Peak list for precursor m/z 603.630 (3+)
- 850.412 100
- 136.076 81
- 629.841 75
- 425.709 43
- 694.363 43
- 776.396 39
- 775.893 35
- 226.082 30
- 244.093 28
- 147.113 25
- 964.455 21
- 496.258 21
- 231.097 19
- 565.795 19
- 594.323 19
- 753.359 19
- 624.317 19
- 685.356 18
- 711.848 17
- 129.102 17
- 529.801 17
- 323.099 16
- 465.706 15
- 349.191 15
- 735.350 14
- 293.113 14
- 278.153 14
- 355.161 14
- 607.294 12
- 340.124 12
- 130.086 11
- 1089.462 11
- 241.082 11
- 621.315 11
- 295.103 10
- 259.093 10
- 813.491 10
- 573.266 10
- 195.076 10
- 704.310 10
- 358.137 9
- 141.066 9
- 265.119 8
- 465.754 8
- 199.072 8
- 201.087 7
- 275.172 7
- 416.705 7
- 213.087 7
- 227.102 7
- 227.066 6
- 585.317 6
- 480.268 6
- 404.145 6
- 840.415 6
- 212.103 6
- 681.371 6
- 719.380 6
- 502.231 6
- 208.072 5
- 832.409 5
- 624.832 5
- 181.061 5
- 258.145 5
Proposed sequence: EEYEAEVEEERLRK, very high
PTMs: none
Bonds covered: 8 of 13
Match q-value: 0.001
Protein match: Mediator of RNA polymerase II transcription subunit 15 isoform X1 (LOC113502404, A0A7E5WGE0)
Protein positions: 36-49
Measured neutral mass: 1807.868 Da
Stretches of unproven order: E8-R13
Ions assigned:
129.102,y1-18
130.086,y1-17
136.076,Y immonium
147.113,y1
231.097,a2
241.082,b2-18
259.093,b2
404.145,b3-18
480.268,y7(2+)
529.801,y8(2+)
585.317,y9-18(2+)
594.323,y9(2+)
629.841,y10(2+)
685.356,y11-18(2+)
694.363,y11(2+)
775.893,y12(2+)
776.396,y12(2+) 13C
840.415,y13(2+)

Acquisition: This one is from Trichoplusia ni. Recorded for this sample: strain: High Five cells; material: purified recombinant human UBR4/KCMF1/CALM1 complex with copurified insect proteins; extract: HisTrap affinity and size-exclusion purification. Enzyme: trypsin. Acquired on Orbitrap Exploris 480 with HCD.